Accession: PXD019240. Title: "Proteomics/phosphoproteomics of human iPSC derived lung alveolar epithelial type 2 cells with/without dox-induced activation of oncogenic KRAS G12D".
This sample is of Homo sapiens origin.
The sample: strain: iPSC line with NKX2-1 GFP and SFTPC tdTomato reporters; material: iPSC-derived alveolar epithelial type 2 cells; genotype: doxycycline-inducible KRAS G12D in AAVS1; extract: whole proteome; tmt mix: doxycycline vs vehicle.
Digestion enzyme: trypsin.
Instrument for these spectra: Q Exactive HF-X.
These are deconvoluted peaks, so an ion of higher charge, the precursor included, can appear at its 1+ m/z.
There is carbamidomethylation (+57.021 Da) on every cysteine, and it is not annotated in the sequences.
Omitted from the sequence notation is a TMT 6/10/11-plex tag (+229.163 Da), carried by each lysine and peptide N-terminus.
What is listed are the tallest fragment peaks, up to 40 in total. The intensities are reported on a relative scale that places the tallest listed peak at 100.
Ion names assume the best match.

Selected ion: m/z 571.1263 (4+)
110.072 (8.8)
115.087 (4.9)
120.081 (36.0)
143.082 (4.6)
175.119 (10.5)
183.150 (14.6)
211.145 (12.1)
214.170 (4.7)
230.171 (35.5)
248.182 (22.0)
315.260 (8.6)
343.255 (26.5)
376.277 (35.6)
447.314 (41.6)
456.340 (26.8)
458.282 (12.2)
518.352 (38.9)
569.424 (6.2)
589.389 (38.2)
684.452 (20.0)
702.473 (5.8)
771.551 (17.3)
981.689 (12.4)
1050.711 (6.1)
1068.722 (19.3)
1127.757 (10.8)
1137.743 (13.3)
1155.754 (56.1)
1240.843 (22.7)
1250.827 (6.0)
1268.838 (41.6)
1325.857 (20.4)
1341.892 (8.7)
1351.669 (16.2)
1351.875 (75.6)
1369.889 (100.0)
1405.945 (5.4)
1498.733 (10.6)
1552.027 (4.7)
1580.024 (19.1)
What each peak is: 1369.889: b(9)+ | 1351.875: b(9)-H2O+ | 1155.754: b(7)+ | 1268.838: b(8)+ | 447.314: y(2)+ | 518.352: y(3)+ | 589.389: y(4)+ | 376.277: y(1)+ | 230.171: tag ion | 343.255: b(1)+ | 1240.843: a(8)+ | 1068.722: b(6)+ | 1580.024: b(11)+ | 771.551: b(3)+ | 183.150: internal PL-CO | 1137.743: b(7)-H2O+ | 981.689: b(5)+ | 211.145: internal PL | 1127.757: a(7)+ | 1341.892: a(9)+ | 315.260: a(1)+ | 1050.711: b(6)-H2O+ | 1250.827: b(8)-H2O+ | 702.473: y(5)+ | 115.087: internal AA-CO | 1552.027: a(11)+ | 143.082: internal AA
Likeliest peptide: IAKPLSSLTPLIAAAK (99%)
Monoisotopic mass: 2280.4753 Da | Explained intensity: 77% | Backbone bonds with an ion: 12 of 15 | Protein's organism: Homo sapiens | Observed mass: 2280.476 Da | Residues whose order the peaks leave open: A2-K3, P4-L5, P10-L11